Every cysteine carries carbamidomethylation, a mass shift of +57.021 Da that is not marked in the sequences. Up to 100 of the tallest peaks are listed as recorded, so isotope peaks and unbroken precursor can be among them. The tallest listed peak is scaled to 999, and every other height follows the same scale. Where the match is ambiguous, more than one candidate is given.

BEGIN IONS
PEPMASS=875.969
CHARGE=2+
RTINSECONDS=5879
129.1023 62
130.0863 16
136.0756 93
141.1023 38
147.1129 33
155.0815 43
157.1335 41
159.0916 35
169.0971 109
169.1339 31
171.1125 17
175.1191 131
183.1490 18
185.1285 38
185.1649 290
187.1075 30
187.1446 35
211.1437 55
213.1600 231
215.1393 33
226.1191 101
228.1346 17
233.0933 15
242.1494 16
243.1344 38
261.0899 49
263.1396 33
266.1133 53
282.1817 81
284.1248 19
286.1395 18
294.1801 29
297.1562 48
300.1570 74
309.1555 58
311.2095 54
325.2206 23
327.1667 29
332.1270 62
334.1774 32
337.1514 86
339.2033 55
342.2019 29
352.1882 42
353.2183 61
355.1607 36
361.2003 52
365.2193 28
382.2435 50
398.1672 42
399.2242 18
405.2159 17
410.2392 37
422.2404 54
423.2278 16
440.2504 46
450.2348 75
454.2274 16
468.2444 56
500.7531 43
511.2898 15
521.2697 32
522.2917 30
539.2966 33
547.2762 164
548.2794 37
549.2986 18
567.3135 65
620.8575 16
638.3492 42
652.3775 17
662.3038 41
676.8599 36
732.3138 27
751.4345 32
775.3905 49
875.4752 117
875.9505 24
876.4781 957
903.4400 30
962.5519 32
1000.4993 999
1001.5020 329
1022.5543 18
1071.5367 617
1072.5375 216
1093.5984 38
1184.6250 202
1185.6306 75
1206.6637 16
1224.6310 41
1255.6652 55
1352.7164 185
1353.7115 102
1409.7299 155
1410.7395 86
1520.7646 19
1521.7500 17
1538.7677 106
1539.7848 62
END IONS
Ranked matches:
1. VLEGPALAPQLDWWR [high]
Molecular formula: C83H123N21O21 | Theoretical neutral mass: 1749.9202 Da | Explained intensity: 65% | Source protein: Non-ribosomal peptide synthetase/polyketide synthase (MXAN_3779, Q1D5W2) | Residues: 2356-2370 | Taxon: Myxococcus xanthus | Observed mass: 1749.923 Da | Residues the ladder does not order: V1-L2
Annotated peaks: 175.1191 y1, 361.2003 y2, 547.2762 y3, 662.3038 y4, 775.3905 y5, 903.4400 y6, 1000.4993 y7, 500.7531 y7(2+), 1071.5367 y8, 1184.6250 y9, 1255.6652 y10, 1352.7164 y11, 676.8599 y11(2+), 1409.7299 y12, 1538.7677 y13, 213.1600 b2, 342.2019 b3, 399.2242 b4, 567.3135 b6, 751.4345 b8, 1520.7646 y13-H2O, 549.2986 b6-H2O, 185.1649 a2, 141.1023 internal PA-CO, 155.0815 internal GP, 157.1335 internal AL-CO, 169.0971 internal PA, 185.1285 internal AL, 215.1393 internal LE-CO, 226.1191 internal PQ, 242.1494 internal QL, 243.1344 internal LE, 266.1133 internal EGP-H2O, 282.1817 internal PAL, 284.1248 internal EGP, 297.1562 internal APQ, 300.1570 internal LEG, 339.2033 internal PQL, 353.2183 internal PALA, 355.1607 internal EGPA, 410.2392 internal LAPQ, 454.2274 internal PQLD, 159.0916 Imm-W, 548.2794 y3 M+1, 1001.5020 y7 M+1, 1072.5375 y8 M+1, 1185.6306 y9 M+1, 1353.7115 y11 M+1, 1410.7395 y12 M+1

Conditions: The biological material was derived from Myxococcus xanthus DK 1622. Conditions of this sample: strain: DK1622 derivative. The proteins underwent trypsin digestion. MS used: Q Exactive.